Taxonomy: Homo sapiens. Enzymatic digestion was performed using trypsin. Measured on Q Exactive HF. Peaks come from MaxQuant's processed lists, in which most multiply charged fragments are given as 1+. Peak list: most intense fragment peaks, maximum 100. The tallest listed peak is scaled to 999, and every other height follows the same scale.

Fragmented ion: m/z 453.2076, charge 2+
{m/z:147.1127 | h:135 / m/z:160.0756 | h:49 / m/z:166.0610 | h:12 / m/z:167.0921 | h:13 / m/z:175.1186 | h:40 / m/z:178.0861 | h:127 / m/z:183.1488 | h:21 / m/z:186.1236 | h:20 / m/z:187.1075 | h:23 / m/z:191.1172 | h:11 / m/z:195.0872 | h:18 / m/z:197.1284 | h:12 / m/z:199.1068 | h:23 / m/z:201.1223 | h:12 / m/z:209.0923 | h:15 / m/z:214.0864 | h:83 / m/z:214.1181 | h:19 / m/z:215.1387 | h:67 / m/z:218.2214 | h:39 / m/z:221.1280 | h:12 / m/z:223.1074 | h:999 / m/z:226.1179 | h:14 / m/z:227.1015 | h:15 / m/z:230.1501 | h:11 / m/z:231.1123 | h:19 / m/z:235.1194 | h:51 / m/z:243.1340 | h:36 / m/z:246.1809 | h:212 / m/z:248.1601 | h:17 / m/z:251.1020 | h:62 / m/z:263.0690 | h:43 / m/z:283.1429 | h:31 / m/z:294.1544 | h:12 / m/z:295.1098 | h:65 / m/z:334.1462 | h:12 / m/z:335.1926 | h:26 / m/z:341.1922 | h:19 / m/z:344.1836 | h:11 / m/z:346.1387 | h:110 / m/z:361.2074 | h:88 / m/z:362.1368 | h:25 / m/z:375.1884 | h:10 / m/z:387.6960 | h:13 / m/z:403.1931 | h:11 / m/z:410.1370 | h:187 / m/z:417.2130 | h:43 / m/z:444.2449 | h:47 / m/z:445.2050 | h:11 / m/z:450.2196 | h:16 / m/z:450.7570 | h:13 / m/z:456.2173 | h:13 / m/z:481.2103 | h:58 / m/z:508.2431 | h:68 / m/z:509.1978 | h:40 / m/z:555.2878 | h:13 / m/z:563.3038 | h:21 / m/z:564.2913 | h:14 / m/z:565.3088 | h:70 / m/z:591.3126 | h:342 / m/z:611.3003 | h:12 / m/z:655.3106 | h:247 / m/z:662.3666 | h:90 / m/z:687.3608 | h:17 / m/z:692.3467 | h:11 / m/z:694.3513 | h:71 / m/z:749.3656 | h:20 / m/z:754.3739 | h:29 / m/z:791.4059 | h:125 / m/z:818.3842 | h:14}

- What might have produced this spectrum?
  {"SYFM(ox)DVK": "99%"}

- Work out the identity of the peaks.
  * 223.1074 = a2
* 591.3126 = y5-CH4SO
* 655.3106 = y5
* 246.1809 = y2
* 410.1370 = internal-FM(ox)D
* 147.1127 = y1
* 361.2074 = y3
* 508.2431 = y4
* 295.1098 = internal-FM(ox)
* 251.1020 = b2
* 481.2103 = b4-CH4SO
* 444.2449 = y4-CH4SO
* 263.0690 = internal-M(ox)D
* 754.3739 = y6-CH4SO
* 362.1368 = internal-M(ox)DV
* 344.1836 = y3-NH3

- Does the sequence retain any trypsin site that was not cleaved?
  None were missed.